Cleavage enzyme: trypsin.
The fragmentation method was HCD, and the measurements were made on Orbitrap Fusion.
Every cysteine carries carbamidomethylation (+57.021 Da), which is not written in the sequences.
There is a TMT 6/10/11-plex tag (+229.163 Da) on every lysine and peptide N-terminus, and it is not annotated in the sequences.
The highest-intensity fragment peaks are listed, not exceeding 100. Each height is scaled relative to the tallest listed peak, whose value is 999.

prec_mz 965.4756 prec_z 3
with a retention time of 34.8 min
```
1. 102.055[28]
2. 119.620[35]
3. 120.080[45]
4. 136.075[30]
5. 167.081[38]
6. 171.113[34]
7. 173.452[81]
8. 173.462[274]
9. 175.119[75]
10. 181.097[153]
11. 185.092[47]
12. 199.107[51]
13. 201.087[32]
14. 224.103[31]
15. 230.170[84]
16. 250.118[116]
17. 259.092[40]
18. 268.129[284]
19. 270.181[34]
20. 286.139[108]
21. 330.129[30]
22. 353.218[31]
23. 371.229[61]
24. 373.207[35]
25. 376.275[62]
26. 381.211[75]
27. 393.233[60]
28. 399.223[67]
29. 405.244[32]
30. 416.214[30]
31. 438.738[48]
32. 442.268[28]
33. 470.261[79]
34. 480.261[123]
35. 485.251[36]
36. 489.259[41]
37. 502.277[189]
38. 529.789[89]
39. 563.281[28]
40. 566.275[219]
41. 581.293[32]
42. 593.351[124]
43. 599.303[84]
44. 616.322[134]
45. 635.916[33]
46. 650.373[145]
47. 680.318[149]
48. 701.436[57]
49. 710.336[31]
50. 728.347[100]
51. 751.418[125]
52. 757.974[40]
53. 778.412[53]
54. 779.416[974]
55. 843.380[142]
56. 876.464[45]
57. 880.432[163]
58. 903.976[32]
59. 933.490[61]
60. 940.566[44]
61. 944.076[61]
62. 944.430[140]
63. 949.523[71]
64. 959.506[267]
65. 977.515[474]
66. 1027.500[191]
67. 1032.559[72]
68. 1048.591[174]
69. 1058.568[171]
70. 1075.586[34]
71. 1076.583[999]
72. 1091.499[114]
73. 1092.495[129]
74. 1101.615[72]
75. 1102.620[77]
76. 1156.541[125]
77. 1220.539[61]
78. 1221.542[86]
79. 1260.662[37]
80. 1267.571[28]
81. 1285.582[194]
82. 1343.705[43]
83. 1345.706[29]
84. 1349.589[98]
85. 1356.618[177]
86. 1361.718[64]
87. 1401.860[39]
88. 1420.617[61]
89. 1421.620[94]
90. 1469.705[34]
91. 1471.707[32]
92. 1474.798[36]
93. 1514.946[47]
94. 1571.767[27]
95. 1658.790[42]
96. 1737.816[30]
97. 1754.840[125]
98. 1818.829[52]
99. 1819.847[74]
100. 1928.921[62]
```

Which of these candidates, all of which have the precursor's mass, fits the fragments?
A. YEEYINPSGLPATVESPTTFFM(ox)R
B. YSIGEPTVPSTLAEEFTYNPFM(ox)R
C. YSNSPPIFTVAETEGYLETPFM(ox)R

(B)

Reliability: 0.99
Interpreted peaks: 1076.58 b_8, 779.42 b_5, 977.52 b_7, 268.13 int(PST-H2O), 959.51 b_7-H2O, 566.28 y_4, 1285.58 y_10-CH4SO, 1027.50 y_8-CH4SO, 502.28 y_4-CH4SO, 1356.62 y_11-CH4SO, 1048.59 a_8, 1058.57 b_8-H2O, 880.43 y_7-CH4SO, 181.10 int(PT-H2O), 680.32 y_5, 650.37 b_4, 843.38 y_6, 944.43 y_7, 616.32 y_5-CH4SO, 1092.50 y_8 isotope, 1754.84 y_15-CH4SO, 751.42 a_5, 1156.54 y_9-CH4SO, 593.35 b_3, 480.26 b_2, 1091.50 y_8, 286.14 int(PST), 1349.59 y_10, 1421.62 y_11 isotope, 1221.54 y_9 isotope, 230.17 tag ion, 599.30 int(PSTLAE), 470.26 int(PSTLA), 175.12 y_1, 1819.85 y_15 isotope, 949.52 a_7, 399.22 int(PSTL), 1361.72 b_11, 1420.62 y_11, 1220.54 y_9, 393.23 b_1, 1818.83 y_15, 199.11 int(PT), 185.09 int(PS), 876.46 b_6, 120.08 imm(F), 1343.71 b_11-H2O, 259.09 int(EE), 167.08 int(PS-H2O), 1260.66 b_10, 1474.80 b_12, 373.21 int(STLA), 171.11 int(IG), 1469.71 y_12-CH4SO, 201.09 int(AE), 330.13 int(AEE), 136.08 imm(Y), 102.06 imm(E)